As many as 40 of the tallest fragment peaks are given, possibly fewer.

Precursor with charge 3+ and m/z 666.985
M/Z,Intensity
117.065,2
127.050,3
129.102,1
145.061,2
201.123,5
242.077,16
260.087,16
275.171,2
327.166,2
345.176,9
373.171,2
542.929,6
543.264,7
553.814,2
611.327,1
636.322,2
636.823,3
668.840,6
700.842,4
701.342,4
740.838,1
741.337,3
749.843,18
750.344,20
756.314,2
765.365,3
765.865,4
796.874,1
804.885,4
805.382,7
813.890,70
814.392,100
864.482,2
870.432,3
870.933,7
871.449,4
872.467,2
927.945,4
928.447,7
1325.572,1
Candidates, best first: not identified

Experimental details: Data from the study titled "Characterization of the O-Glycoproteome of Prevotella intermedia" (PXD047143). The analysed material came from Prevotella intermedia ATCC 25611 = DSM 20706. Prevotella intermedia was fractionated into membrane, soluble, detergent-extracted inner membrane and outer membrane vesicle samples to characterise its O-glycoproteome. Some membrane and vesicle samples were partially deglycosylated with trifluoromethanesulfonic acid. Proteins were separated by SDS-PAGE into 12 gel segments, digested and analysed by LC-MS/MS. The sample: strain: ATCC 25611. Enzymatic digestion was performed using trypsin. Instrument for these spectra: Orbitrap Fusion Lumos.